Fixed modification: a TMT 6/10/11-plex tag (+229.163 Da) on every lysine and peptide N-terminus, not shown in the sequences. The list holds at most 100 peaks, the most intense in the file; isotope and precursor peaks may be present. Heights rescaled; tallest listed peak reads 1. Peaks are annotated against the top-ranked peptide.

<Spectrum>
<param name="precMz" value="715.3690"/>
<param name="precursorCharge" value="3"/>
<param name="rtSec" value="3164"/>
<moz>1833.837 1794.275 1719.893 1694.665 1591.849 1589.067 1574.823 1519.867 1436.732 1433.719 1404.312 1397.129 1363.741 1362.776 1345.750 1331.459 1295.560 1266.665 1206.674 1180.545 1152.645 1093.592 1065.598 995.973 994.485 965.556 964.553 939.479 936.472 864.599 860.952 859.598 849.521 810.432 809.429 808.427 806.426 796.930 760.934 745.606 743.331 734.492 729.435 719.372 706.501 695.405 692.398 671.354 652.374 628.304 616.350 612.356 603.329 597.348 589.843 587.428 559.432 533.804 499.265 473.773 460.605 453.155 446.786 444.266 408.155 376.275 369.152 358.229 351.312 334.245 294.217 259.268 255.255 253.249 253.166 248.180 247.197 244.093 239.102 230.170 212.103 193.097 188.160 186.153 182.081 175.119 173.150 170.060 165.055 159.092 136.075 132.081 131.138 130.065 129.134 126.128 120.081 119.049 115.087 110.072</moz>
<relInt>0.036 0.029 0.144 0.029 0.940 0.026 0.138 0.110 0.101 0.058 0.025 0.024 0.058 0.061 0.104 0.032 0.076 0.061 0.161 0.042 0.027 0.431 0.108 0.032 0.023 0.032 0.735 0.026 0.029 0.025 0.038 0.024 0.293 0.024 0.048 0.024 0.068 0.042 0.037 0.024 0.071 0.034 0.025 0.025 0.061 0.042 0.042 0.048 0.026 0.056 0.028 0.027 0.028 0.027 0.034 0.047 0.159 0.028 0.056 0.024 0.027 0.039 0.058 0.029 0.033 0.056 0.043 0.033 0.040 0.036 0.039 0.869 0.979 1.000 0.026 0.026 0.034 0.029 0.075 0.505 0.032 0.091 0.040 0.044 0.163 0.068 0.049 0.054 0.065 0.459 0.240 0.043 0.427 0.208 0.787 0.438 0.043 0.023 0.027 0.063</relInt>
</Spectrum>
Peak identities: 182.08 -> y1; 239.10 -> y2; 1180.55 -> y9; 1295.56 -> y10; 587.43 -> b1; 294.22 -> b1^2; 734.49 -> b2; 849.52 -> b3; 964.55 -> b4; 1093.59 -> b5; 1206.67 -> b6; 1362.78 -> b7; 1591.85 -> b9; 1719.89 -> b10; 473.77 -> b4-18^2; 1345.75 -> b7-17; 1574.82 -> b9-17; 559.43 -> a1; 706.50 -> a2; 1065.60 -> a5; 244.09 -> internal DQ; 499.27 -> internal IRND; 120.08 -> immonium F; 136.08 -> immonium Y; 159.09 -> immonium W; 230.17 -> cleaved tag; 126.13 -> reporter; 129.13 -> reporter; 131.14 -> reporter; 965.56 -> b4 iso1
Top hit: KFDDEIRNDQWGY 99%
PTMs: only the fixed ones | Calculated mass: 2143.0740 Da | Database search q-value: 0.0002 | From protein: ATP synthase subunit d, mitochondrial (KIW84_065019, A0A9D4WBT4) | Protein positions: 175-187 | Precursor neutral mass: 2143.085 Da

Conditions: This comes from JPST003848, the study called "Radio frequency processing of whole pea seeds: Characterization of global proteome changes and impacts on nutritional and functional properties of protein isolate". Organism: Lathyrus oleraceus subsp. oleraceus. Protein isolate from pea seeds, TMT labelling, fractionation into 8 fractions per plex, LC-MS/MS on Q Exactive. Recorded for this sample: material: seed protein isolate. Enzyme: trypsin. These spectra were measured on Q Exactive.